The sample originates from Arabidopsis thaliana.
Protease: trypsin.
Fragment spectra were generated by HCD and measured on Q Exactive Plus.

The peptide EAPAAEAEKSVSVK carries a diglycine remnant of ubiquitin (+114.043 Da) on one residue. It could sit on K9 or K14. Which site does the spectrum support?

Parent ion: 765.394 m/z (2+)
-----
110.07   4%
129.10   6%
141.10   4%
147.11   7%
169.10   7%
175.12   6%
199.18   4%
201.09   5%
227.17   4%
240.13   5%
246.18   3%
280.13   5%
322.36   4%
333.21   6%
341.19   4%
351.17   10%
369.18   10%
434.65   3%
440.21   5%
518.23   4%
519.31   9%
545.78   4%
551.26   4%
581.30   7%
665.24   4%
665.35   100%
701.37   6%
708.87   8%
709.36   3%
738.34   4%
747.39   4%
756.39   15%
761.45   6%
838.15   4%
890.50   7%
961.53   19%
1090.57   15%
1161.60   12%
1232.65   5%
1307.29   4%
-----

K9 accounts for y1+ at 147.11, y3+ at 333.21 and y5+ at 519.31, which K14 cannot do. The position is K9, as in EAPAAEAEK(+114.04)SVSVK.

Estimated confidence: firm
Peak assignments:
mz,ion
147.11,y1+
246.18,y2+
333.21,y3+
519.31,y5+
761.45,y6+
890.50,y7+
961.53,y8+
1090.57,y9+
545.78,y9++
1161.60,y10+
581.30,y10++
1232.65,y11+
665.35,y12++
201.09,b2+
369.18,b4+
440.21,b5+
129.10,y1-H2O+
280.13,b3-H2O+
351.17,b4-H2O+
756.39,parent-H2O++
141.10,internal-AP-CO
169.10,internal-AP
240.13,internal-APA